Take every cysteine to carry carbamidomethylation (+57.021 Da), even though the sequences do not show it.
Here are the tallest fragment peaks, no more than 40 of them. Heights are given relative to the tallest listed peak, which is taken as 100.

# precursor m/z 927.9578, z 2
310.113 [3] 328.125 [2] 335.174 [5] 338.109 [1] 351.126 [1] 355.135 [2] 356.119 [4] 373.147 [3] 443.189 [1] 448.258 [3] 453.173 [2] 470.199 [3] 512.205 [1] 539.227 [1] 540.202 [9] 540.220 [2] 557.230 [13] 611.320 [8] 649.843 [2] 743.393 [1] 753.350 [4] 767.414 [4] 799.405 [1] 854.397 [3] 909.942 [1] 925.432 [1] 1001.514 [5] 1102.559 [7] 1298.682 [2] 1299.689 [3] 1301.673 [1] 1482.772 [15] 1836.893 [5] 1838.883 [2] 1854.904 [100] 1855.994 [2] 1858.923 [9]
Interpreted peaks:
ion	m/z
y3+	335.174
y4+	448.258
y5+	611.320
y7+	767.414
y9+	1001.514
y10+	1102.559
y12+	1298.682
y12++	649.843
y14+	1482.772
b5+	373.147
b6+	470.199
b7+	557.230
b9+	753.350
b10+	854.397
b11+	925.432
b5-H2O+	355.135
b5-NH3+	356.119
b6-NH3+	453.173
b7-NH3+	540.202
p+	1854.904
Best hit: GGSGNPSPVTAYGVYLGMK [high]
Calculated mass: 1853.8982 Da
Backbone bonds with an ion: 10 of 18
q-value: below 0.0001
Protein match: Leucine dehydrogenase (SAMN05444388_10660, A0A1M5PV76)
Residues: 180-198
Organism: Flavobacterium johnsoniae
Order not fixed by the main ion series: G1-N5, P8-V9, G13-V14, G17-K19

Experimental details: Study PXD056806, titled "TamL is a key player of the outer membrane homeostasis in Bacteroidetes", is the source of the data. In terms of species, the sample is from Flavobacterium johnsoniae. Sample details: medium: CYE medium. The proteins were cleaved with trypsin. Acquisition instrument: timsTOF Pro.